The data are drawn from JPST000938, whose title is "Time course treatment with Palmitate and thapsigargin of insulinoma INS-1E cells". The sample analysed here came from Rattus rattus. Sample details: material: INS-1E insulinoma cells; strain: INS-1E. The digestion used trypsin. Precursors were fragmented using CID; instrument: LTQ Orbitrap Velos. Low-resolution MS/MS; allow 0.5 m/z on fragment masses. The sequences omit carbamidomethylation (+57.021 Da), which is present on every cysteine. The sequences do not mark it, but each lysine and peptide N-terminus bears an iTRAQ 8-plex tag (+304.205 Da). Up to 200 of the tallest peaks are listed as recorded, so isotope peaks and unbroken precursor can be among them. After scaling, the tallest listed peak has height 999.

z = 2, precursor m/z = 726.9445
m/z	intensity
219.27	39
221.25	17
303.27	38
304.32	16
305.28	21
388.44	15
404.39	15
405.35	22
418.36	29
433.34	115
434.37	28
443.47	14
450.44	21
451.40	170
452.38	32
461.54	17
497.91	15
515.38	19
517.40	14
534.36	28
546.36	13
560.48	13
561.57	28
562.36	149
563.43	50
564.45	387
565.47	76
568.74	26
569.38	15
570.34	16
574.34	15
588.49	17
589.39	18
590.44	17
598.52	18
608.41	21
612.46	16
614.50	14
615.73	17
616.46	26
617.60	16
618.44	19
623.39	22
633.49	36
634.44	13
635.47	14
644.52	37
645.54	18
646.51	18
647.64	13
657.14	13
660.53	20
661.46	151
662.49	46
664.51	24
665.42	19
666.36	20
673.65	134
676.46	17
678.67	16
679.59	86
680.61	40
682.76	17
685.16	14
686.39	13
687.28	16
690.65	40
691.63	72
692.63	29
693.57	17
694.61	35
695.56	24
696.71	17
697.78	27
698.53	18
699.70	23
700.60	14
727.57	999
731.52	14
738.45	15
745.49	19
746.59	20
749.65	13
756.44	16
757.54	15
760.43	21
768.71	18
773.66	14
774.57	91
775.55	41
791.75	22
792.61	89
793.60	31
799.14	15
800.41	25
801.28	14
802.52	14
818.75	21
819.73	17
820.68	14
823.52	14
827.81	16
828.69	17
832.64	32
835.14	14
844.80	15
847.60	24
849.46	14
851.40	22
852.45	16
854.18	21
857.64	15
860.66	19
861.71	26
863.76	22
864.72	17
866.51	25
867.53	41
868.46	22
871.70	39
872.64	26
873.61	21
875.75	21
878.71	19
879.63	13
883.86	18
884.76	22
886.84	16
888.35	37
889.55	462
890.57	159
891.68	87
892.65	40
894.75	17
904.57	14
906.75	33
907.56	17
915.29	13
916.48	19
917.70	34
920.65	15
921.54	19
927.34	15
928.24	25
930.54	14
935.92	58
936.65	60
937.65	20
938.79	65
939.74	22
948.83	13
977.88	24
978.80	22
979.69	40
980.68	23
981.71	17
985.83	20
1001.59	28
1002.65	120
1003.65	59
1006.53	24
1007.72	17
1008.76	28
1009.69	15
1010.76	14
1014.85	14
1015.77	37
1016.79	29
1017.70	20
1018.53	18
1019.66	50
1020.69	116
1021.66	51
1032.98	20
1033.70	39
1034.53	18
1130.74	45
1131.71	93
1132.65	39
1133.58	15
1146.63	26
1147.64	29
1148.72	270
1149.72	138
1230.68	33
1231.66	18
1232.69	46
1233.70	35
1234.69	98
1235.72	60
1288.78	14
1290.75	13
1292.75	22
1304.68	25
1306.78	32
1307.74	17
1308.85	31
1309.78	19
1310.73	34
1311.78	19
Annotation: 451.40 = y1, 564.45 = y2, 679.59 = y3, 792.61 = y4, 891.68 = y5, 1020.69 = y6, 433.34 = b1, 562.36 = b2, 661.46 = b3, 774.57 = b4, 889.55 = b5, 1002.65 = b6, 644.52 = b3-17, 405.35 = a1, 534.36 = a2, 633.49 = a3, 452.38 = y1 iso1, 563.43 = b2 iso1, 565.47 = y2 iso1, 645.54 = b3-17 iso1, 680.61 = y3 iso1, 793.60 = y4 iso1, 890.57 = b5 iso1, 892.65 = y5 iso1, 1021.66 = y6 iso1
Top candidate: QEVIDIK (confidence 99%)
Formula: C51[13C]14H113N15[15N]2O19; Theoretical neutral mass: 1451.8809 Da; Precursor error: -4.4 ppm; Explained intensity: 32%; Cleavages seen: 6 of 6; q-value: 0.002; Protein match: Endoplasmic reticulum aminopeptidase 1 (Erap1, Q9JJ22); Protein positions: 501-507; Precursor neutral mass: 1451.874 Da; Order taken from the database: none